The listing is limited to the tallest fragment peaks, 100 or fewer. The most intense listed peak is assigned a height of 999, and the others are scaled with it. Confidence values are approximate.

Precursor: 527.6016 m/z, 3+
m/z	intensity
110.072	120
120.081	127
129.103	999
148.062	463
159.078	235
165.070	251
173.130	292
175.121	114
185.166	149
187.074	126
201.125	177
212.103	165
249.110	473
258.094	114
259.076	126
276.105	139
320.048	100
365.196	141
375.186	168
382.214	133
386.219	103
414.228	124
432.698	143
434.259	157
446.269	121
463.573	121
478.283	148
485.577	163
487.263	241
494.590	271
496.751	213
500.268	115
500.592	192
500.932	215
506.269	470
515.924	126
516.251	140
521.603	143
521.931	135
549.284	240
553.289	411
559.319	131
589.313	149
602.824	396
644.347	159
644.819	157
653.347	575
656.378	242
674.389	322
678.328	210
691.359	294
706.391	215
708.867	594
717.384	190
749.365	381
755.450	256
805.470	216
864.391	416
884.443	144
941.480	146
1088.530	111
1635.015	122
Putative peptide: M(ox)QTVLKDAEDRMK
Estimated confidence: secure
Intensity explained: 45%; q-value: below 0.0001
Labelled peaks:
y1-H2O 129.103
b2-CH4SO 212.103
b2-H2O 258.094
b2-NH3 259.076
b2 276.105
y6 2+ 375.186
y7 2+ 432.698
y3 434.259
y8 2+ 496.751
p-CH4SO 3+ 506.269
p-H2O 3+ 521.603
p-NH3 3+ 521.931
y4 549.284
y9 2+ 553.289
y10 2+ 602.824
y11-H2O 2+ 644.347
y11 2+ 653.347
y5 678.328
y12-NH3 2+ 708.867
y6 749.365
y7 864.391

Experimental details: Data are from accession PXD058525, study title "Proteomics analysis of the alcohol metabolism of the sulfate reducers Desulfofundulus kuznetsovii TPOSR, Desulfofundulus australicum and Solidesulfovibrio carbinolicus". Conditions of this sample: material: cells; genotype: wild type; treatment: electron donor: ethanol; dose: 20 mM; medium: sulfate basal medium with cobalt and vitamin B12; time: mid-exponential phase. Digestion: trypsin. Mass spectrometer Orbitrap Exploris 480, fragmentation HCD.